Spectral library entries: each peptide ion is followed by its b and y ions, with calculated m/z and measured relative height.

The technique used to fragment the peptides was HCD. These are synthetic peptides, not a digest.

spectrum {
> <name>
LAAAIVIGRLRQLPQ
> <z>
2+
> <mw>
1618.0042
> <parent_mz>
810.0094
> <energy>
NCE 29
"m/e","intensity","Annotation"
"244.1292","100.0","y2"
"147.0764","60.0","y1"
"688.4484","42.0","b13^2+"
"327.2027","34.0","b4"
"567.8771","24.0","b11^2+"
"631.9064","20.0","b12^2+"
"440.2867","19.0","b5"
"539.3552","18.0","b6"
"256.1656","17.0","b3"
"185.1284","16.0","b2"
"736.9749","11.0","b14^2+"
"754.4570","10.0","y6"
"357.2133","8.0","y3"
"865.5618","8.0","b9"
"652.4392","7.0","b7"
}

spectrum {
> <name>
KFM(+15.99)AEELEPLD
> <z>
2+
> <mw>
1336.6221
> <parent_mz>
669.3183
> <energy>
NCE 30
"m/e","intensity","Annotation"
"344.1816","100.0","y3"
"994.4550","86.0","b8"
"247.1288","19.0","y2"
"865.4124","16.0","b7"
"752.3284","10.0","b6"
"134.0448","5.0","y1"
"433.2098","4.0","b7^2+"
"546.2575","4.0","b9^2+"
"623.2858","4.0","b5"
"423.2061","3.0","b3"
"473.2242","2.0","y4"
"497.7311","2.0","b8^2+"
}

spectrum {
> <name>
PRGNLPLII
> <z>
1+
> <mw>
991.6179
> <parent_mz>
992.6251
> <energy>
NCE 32
"m/e","intensity","Annotation"
"861.5305","100.0","b8"
"254.1611","95.7","b2"
"538.3096","59.8","b5"
"455.3228","55.4","y4"
"425.2256","41.3","b4"
"748.4464","37.0","b7"
}

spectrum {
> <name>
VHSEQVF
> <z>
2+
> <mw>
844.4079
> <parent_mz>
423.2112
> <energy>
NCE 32
"m/e","intensity","Annotation"
"166.0863","100.0","y1"
"581.2678","75.0","b5"
"237.1346","69.0","b2"
"453.2092","29.0","b4"
"324.1666","18.0","b3"
"680.3362","12.0","b6"
"265.1547","8.0","y2"
"291.1375","3.0","b5^2+"
}